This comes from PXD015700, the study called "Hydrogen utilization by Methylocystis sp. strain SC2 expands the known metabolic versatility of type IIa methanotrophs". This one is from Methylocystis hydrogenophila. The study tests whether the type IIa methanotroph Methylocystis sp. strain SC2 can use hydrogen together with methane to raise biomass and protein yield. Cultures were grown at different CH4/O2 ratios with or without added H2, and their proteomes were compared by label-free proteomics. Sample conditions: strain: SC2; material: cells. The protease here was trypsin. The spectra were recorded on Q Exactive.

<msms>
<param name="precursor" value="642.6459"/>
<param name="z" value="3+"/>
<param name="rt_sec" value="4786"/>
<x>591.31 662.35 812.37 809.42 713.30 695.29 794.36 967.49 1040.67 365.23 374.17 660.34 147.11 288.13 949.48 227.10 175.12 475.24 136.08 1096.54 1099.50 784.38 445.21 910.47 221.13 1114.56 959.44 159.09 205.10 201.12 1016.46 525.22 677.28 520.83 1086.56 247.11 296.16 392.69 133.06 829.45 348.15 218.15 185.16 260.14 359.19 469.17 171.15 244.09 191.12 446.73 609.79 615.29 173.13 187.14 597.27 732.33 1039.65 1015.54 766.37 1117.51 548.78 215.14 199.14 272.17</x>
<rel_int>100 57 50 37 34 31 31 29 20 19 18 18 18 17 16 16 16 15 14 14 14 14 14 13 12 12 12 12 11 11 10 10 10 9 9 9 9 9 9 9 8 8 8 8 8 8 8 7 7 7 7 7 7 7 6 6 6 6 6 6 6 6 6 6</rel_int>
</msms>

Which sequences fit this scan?
  AGVHC(cam)STVFGTFAPEFAK, probability 99%

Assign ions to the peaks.
591.31: y5, 662.35: y6, 812.37: b8, 809.42: y7, 713.30: b7, 695.29: b7-18, 794.36: b8-18, 967.49: y9, 374.17: int(PEF), 147.11: y1, 949.48: y9-18, 227.10: int(PE), 475.24: y9-18^2, 1096.54: y10-18, 1099.50: b11-18, 784.38: a8, 445.21: int(FAPE), 910.47: y8, 1114.56: y10, 959.44: b9, 205.10: int(FG), 201.12: y2-17, 1016.46: b10, 525.22: b5, 296.16: y5^2, 348.15: b7-18^2, 218.15: y2, 446.73: y8-18^2, 1117.51: b11, 548.78: y10-18^2

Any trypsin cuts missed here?
Missed cleavages: none.

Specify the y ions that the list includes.
y1, y2, y5, y6, y7, y8, y9 and y10.

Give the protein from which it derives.
Oxygen-dependent coproporphyrinogen-III oxidase (hemF, A0A3G8M3K7, Methylocystis rosea), residues 103 to 120.